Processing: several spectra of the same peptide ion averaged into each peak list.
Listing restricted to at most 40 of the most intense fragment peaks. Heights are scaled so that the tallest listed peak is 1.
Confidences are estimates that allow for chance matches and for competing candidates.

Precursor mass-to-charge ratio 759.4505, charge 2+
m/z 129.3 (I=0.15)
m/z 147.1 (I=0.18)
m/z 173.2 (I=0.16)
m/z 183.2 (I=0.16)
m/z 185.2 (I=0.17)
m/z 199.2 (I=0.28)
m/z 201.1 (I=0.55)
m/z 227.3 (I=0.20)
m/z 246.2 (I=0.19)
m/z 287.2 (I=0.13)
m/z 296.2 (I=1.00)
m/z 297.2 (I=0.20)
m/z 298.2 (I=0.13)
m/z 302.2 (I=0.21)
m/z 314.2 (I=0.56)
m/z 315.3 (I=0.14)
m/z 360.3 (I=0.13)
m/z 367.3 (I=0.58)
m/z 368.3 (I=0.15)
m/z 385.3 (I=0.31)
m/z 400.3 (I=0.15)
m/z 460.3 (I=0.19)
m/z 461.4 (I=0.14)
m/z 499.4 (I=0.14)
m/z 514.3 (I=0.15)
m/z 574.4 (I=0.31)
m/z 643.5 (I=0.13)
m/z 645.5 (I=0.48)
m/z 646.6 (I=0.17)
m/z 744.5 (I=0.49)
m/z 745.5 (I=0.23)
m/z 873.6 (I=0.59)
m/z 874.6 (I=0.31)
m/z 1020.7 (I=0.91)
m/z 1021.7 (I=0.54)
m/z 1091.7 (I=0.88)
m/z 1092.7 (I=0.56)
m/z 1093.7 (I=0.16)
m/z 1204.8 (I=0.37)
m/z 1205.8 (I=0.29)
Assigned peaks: y1 = 147.1; y2 = 246.2; y4 = 460.3; y5 = 574.4; y7 = 744.5; y8 = 873.6; y9 = 1020.7; y10 = 1091.7; y11 = 1204.8; b2 = 201.1; b3 = 314.2; b2-H2O = 183.2; b3-H2O = 296.2; a2 = 173.2; y6 or b6 = 645.5; y7 13C = 745.5; y8 13C = 874.6; y9 13C = 1021.7; y10 13C = 1092.7; y11 13C = 1205.8
Assignment: ISILAFEVANTIVK
Confidence in the match: 99%
Runners-up: none
Share of listed intensity explained: 70%

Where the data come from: Species: Zea mays. Fragment ions were generated by HCD. Fragment tolerance: 0.5 m/z.